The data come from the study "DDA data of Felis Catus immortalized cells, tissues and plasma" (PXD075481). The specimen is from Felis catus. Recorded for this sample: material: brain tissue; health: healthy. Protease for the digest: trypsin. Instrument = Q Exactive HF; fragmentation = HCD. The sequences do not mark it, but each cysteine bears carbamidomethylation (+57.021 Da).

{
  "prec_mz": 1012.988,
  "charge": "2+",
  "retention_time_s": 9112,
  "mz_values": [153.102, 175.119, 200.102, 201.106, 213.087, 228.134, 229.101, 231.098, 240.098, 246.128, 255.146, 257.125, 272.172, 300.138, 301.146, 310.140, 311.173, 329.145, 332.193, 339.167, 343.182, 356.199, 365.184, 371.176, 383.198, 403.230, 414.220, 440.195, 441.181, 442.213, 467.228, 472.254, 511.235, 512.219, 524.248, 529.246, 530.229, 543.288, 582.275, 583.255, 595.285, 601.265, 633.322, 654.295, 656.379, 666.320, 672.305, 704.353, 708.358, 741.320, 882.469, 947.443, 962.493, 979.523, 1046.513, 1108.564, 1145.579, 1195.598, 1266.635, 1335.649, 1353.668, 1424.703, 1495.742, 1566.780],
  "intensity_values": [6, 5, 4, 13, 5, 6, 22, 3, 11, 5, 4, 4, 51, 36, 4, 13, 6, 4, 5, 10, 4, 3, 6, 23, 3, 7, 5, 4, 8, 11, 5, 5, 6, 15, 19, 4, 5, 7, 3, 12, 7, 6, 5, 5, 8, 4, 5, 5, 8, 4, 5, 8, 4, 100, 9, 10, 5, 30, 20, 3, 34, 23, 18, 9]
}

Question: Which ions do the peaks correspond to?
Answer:
m/z 175.12: y(1)
m/z 272.17: y(2)
m/z 472.25: y(4)
m/z 543.29: y(5)
m/z 656.38: y(6)
m/z 882.47: y(8)
m/z 979.52: y(9)
m/z 1108.56: y(10)
m/z 1195.60: y(11)
m/z 1266.64: y(12)
m/z 1353.67: y(13)
m/z 1424.70: y(14)
m/z 1495.74: y(15)
m/z 1566.78: y(16)
m/z 231.10: b(2)
m/z 530.23: b(5)
m/z 601.27: b(6)
m/z 672.31: b(7)
m/z 255.15: y(2)-NH3
m/z 962.49: y(9)-NH3
m/z 1335.65: y(13)-H2O
m/z 213.09: b(2)-H2O
m/z 310.14: b(3)-H2O
m/z 441.18: b(4)-H2O
m/z 512.22: b(5)-H2O
m/z 583.26: b(6)-H2O
m/z 654.30: b(7)-H2O
m/z 741.32: b(8)-H2O
m/z 201.11: internal PM-CO
m/z 229.10: internal PM
m/z 300.14: internal PMA
m/z 371.18: internal PMAA
m/z 442.21: internal PMAAA
m/z 529.25: internal PMAAAS

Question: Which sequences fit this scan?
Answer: ETPMAAASASEPPELAAEPR [very strong]

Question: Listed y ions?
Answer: y1, y2, y4, y5, y6, y8, y9, y10, y11, y12, y13, y14, y15 and y16.

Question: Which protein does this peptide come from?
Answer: Amphiphysin (AMPH, A0ABI7X3D8), residues 1142 to 1161.

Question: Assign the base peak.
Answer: The peak at m/z 979.523 belongs to y(9), i.e. the last 9 residues (PPELAAEPR), charge 1+.